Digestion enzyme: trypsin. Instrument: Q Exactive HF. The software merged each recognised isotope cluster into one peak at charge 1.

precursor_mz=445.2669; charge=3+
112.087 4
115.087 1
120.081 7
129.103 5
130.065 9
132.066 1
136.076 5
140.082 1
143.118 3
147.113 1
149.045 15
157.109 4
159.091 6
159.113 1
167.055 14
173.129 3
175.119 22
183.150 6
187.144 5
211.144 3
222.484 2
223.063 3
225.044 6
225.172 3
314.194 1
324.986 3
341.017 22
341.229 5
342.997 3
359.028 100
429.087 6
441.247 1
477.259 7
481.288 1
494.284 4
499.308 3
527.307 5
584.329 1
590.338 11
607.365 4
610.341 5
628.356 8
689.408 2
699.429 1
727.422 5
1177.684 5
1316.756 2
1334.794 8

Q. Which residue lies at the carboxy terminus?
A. R, arginine.

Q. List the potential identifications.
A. RIAWTVLYRR
Est. probability: 0.99
Alternative assignments: none

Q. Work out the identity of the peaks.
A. y1 175.12, y3 494.28, y4 607.37, y9 1177.68, b3 341.23, b4 527.31, b5 628.36, b6 727.42, y1-H2O 157.11, y2-NH3 314.19, y3-NH3 477.26, y4-NH3 590.34, y5-NH3 689.41, b5-H2O 610.34, a6 699.43, R-NH3 immonium 112.09, Y immonium 136.08, W immonium 159.09

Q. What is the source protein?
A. Large ribosomal subunit protein eL24-related N-terminal domain-containing protein (BJF96_g8782, A0AA44WEY4), residues 66 to 75; it is shared, with other genes numbering 1.

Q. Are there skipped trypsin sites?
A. 2, namely after R1 and R9.

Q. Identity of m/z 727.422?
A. At m/z 727.422: b6, corresponding to the first 6 residues (RIAWTV), charge 1+.